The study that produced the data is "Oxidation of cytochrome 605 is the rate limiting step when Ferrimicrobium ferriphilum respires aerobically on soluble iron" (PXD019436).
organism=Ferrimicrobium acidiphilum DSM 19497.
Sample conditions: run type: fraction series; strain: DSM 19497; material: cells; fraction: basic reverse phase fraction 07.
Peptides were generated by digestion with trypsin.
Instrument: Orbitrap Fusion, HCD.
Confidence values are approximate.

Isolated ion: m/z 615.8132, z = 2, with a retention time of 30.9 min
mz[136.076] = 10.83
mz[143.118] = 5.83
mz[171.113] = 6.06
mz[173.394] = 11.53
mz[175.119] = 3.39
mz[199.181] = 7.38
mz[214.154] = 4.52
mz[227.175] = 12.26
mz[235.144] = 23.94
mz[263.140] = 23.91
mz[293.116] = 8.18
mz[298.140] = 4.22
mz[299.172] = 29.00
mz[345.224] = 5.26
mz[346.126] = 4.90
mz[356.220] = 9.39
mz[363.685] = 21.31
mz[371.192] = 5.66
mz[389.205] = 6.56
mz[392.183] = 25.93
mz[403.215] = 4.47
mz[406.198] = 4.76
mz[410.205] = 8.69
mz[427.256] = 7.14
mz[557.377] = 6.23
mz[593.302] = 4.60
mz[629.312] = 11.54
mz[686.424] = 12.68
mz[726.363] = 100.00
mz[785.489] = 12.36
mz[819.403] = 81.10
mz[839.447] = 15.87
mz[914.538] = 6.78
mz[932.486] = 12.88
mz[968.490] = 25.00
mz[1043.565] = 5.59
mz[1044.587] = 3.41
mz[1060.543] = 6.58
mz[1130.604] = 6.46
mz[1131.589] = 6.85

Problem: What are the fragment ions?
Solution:
- immonium Y, 136.08
- y1, 175.12
- a2, 235.14
- b2, 263.14
- internal-YE, 293.12
- y6(2+), 363.69
- b3, 392.18
- y3, 403.22
- internal-YEL, 406.20
- y5, 629.31
- y6, 726.36
- y7, 839.45
- y8, 968.49

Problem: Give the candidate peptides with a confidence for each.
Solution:
1) VYELPPEMPR	near certain
Probably co-isolated: VSEEVEIVGLR, 2+, precursor 615.34. Ions: y3 345.22, y5 557.38, y6 686.42, y7 785.49, y8 914.54, y10 1130.60